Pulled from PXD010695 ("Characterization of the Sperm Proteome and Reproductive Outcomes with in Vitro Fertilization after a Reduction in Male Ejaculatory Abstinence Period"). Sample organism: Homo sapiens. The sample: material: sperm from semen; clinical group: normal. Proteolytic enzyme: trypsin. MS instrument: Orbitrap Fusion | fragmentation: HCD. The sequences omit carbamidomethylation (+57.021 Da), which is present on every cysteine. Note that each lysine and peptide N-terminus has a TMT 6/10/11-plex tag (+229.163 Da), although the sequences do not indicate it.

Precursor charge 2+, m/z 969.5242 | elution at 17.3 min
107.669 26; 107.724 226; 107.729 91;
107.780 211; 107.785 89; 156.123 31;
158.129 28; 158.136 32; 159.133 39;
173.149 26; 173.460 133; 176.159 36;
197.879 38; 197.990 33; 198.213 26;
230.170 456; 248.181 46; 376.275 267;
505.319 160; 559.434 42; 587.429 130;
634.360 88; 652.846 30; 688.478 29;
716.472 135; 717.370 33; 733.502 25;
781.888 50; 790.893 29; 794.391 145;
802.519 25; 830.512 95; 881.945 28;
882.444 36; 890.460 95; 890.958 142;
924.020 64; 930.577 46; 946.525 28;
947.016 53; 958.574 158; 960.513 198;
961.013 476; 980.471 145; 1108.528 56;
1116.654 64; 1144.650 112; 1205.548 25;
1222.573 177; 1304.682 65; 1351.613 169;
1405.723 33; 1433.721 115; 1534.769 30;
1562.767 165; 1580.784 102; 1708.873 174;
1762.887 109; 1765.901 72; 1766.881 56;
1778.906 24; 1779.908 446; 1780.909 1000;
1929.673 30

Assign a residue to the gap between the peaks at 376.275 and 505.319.
Delta = 129.044; match: glutamate (E) (residue mass 129.043).

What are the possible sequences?
KENQWCEEK
Match probability: 0.99
Also possible: -

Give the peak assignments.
{"230.170": "intact tag", "376.275": "y1", "505.319": "y2", "559.434": "a1", "587.429": "b1", "634.360": "y3", "652.846": "b6++", "688.478": "a2", "716.472": "b2", "717.370": "b7++", "781.888": "b8++", "794.391": "y4", "802.519": "a3", "830.512": "b3", "930.577": "a4", "958.574": "b4", "960.513": "parent-H2O++", "961.013": "parent-NH3++", "980.471": "y5", "1108.528": "y6", "1116.654": "a5", "1144.650": "b5", "1205.548": "y7-NH3", "1222.573": "y7", "1304.682": "b6", "1351.613": "y8", "1405.723": "a7", "1433.721": "b7", "1534.769": "a8", "1562.767": "b8"}

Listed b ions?
b1, b2, b3, b4, b5, b6, b7 and b8.

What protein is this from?
S-phase kinase-associated protein 1 (SKP1, P63208), residues 155 to 163.

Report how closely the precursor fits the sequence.
The expected m/z is 969.5215, making the error +2.7 ppm.